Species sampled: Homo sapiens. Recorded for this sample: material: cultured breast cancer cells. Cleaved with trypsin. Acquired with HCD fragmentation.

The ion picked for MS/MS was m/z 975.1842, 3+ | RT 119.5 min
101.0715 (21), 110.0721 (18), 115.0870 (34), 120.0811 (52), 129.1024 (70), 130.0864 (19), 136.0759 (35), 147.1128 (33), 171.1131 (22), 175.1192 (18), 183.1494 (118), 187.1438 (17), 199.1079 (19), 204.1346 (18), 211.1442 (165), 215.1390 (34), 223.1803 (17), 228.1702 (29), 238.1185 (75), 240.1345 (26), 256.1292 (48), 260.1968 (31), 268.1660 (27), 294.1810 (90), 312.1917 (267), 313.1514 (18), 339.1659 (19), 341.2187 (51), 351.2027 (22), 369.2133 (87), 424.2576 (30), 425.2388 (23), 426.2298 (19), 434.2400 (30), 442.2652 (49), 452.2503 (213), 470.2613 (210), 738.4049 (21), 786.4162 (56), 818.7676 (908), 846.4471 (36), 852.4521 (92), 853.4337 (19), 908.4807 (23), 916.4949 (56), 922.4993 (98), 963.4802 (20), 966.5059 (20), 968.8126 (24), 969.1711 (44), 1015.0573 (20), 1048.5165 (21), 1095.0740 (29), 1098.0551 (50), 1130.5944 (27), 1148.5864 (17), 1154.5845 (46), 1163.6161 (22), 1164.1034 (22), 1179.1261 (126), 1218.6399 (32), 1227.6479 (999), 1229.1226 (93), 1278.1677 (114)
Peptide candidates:
* GTPLTPPAC(+57.02)AC(+57.02)SSLQVEVERLQGLVLK: 90%
Molecular formula: C126H215N35O40S2
Error: +0.0 ppm
Bond coverage: 10 of 26
From protein: Serine/threonine-protein kinase Nek9 (NEK9, Q8TD19)
Protein positions: 882-908
Species: Homo sapiens
Order not fixed by the main ion series: G1-T2, A10-V25
Assignments:
101.0715 21 imm. Q
110.0721 18 unknown
115.0870 34 unknown
120.0811 52 unknown
129.1024 70 y_1-H2O
130.0864 19 y_1-NH3
136.0759 35 unknown
147.1128 33 y_1
171.1131 22 int. GL
175.1192 18 unknown
183.1494 118 int. PL-CO
187.1438 17 int. LT-CO
199.1079 19 int. TP
204.1346 18 unknown
211.1442 165 int. PL
215.1390 34 int. LT
223.1803 17 unknown
228.1702 29 unknown
238.1185 75 b_3-H2O
240.1345 26 unknown
256.1292 48 b_3
260.1968 31 y_2
268.1660 27 unknown
294.1810 90 int. TPL-H2O
312.1917 267 int. TPL
313.1514 18 unknown
339.1659 19 unknown
341.2187 51 a_4
351.2027 22 b_4-H2O
369.2133 87 b_4
424.2576 30 unknown
425.2388 23 unknown
426.2298 19 unknown
434.2400 30 unknown
442.2652 49 a_5
452.2503 213 b_5-H2O
470.2613 210 b_5
738.4049 21 unknown
786.4162 56 unknown
818.7676 908 unknown
846.4471 36 unknown
852.4521 92 unknown
853.4337 19 unknown
908.4807 23 unknown
916.4949 56 unknown
922.4993 98 y_25(3+)
963.4802 20 unknown
966.5059 20 unknown
968.8126 24 unknown
969.1711 44 unknown
1015.0573 20 y_18(2+)
1048.5165 21 unknown
1095.0740 29 y_19(2+)
1098.0551 50 unknown
1130.5944 27 y_20(2+)
1148.5864 17 unknown
1154.5845 46 unknown
1163.6161 22 unknown
1164.1034 22 unknown
1179.1261 126 y_21(2+)
1218.6399 32 y_22-H2O(2+)
1227.6479 999 y_22(2+)
1229.1226 93 unknown
1278.1677 114 y_23(2+)